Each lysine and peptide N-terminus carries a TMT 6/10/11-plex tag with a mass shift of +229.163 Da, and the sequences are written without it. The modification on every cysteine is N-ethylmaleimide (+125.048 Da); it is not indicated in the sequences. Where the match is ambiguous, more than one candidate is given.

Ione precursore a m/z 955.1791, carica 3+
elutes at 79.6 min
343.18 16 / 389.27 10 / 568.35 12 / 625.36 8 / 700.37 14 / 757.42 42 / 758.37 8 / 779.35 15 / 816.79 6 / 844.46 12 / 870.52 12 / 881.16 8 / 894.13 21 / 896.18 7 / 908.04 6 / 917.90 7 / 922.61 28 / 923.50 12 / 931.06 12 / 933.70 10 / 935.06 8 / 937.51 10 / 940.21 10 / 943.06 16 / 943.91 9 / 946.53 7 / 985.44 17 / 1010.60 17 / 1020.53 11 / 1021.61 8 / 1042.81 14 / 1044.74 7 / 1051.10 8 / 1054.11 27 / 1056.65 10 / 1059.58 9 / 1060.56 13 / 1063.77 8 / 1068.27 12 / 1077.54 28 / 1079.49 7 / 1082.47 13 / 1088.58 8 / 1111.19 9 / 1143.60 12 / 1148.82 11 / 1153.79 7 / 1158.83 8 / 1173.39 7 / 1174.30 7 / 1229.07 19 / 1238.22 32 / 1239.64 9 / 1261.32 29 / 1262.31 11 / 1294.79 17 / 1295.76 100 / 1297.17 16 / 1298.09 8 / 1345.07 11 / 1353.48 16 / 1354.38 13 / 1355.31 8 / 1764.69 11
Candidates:
* IPGAGPGPGSGPGPTYQSADLGPTLLTR | 0.99
PTMs: only the fixed ones | Error: +2.7 ppm | Matched intensity: 54% | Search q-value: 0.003 | Organism: Mus musculus | Neutral mass: 2862.515 Da | Residues the ladder does not order: P2-A4, P6-G7, P8-S10, P12-G13, P14-Q17, P23-L25
Fragment annotation: 757.42 y7; 1238.22 b25++; 1261.32 y27++; 922.61 y18++; 1077.54 b11; 1054.11 b21++; 894.13 y17++; 1229.07 b25-H2O++; 1294.79 b26++; 985.44 y9; 343.18 b1; 779.35 b7; 1042.81 y21++; 700.37 y6; 1082.47 b22++; 568.35 b4; 931.06 b19-H2O++; 1143.60 y11; 870.52 y8; 1020.53 b10; 1345.07 b27++; 1148.82 y24++; 940.21 b19++; 389.27 y3; 1056.65 y10; 1111.19 y23-H2O++; 1059.58 b11-H2O; 758.37 y7 isotope; 625.36 b5; 1021.61 b10 isotope; 816.79 y15++

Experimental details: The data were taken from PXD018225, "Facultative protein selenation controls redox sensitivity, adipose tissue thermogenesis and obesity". The sample was obtained from Mus musculus. Protease used: trypsin. Fragmentation: CID; instrument: LTQ Orbitrap Velos. Low-resolution MS/MS; allow 0.5 m/z on fragment masses.